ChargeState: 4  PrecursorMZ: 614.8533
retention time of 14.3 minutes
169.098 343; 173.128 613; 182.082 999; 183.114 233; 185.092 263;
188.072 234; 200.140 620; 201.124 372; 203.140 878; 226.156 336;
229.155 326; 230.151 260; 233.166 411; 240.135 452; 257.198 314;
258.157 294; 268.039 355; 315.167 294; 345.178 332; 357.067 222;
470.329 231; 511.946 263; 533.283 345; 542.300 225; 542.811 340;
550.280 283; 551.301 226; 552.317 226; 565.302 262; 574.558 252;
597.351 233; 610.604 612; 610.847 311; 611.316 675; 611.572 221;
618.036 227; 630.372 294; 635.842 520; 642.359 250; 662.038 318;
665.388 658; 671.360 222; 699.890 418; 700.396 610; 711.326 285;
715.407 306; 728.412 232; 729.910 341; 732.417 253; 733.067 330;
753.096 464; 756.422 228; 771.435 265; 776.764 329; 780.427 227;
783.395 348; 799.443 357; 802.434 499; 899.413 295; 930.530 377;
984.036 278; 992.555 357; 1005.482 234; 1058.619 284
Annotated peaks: [(203.140, "y2"), (802.434, "y8"), (930.530, "y9"), (1058.619, "y10"), (753.096, "y21+++"), (776.764, "y22+++"), (200.140, "b2"), (315.167, "b3"), (671.360, "b6"), (635.842, "b12++"), (699.890, "b13++"), (552.317, "b15+++"), (992.555, "b18++"), (662.038, "b18+++"), (728.412, "b20+++"), (771.435, "y15-NH3++"), (183.114, "b2-NH3"), (185.092, "b4-NH3++"), (984.036, "b18-NH3++"), (610.604, "p-NH3++++"), (700.396, "b13++ isotope")]
Proposed sequence: KADAERVKTEAAKKKEEAKAAAL
Estimated confidence: almost certain, 99%
PTMs: none | Formula: C105H186N32O35 | Mass error: +3.4 ppm | Backbone bonds with an ion: 11 of 22 | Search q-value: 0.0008 | Cleavage: one end was not made by the enzyme | Residues whose order the peaks leave open: A4-R6, V7-A12, E16-A18, K19-A20, A22-L23

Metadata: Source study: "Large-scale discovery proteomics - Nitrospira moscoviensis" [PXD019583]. Sample organism: Nitrospira moscoviensis. The sample: strain: M-1; genome: NZ_CP011801.1; material: cells; medium: NOB mineral salts medium with nitrite; setting: membrane bioreactor, steady state; extract: membrane protein fraction (DDM solubilised). Cleavage enzyme: chymotrypsin. The experiment used Q Exactive as its mass spectrometer.